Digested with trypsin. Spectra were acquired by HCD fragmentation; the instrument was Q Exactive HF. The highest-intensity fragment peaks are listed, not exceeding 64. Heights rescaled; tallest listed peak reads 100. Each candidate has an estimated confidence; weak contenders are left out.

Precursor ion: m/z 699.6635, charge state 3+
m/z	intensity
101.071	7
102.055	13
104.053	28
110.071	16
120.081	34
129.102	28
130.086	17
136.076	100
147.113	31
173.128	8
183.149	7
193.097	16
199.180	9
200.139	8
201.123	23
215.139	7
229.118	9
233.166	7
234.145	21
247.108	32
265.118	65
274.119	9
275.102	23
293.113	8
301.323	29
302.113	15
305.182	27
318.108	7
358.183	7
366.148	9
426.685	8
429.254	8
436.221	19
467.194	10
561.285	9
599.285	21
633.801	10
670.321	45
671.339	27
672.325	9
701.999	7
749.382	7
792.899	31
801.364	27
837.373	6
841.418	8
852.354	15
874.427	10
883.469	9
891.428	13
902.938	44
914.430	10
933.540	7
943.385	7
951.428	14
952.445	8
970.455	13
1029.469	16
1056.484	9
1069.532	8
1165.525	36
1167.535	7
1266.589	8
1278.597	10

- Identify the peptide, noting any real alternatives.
  EYGYSNRVVDLMAYMASK
Match confidence: 99%

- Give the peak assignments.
  147.113 = y1, 234.145 = y2, 305.182 = y3, 436.221 = y4, 599.285 = y5, 670.321 = y6, 801.364 = y7, 1029.469 = y9, 749.382 = y13++, 792.899 = y14++, 874.427 = y15++, 902.938 = y16++, 293.113 = b2, 129.102 = y1-H2O, 130.086 = y1-NH3, 275.102 = b2-H2O, 852.354 = b7-H2O, 426.685 = b7-H2O++, 951.428 = b8-H2O, 1165.525 = b10-H2O, 1278.597 = b11-H2O, 102.055 = a1, 265.118 = a2, 201.123 = int. DL-CO, 229.118 = int. DL, 358.183 = int. SNR, 366.148 = int. MAY, 104.053 = imm. M, 136.076 = imm. Y

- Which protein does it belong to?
  Glyceraldehyde-3-phosphate dehydrogenase (Gapdh, P16858), residues 315 to 332; it is shared, with other genes numbering 3.

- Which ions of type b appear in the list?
  b2.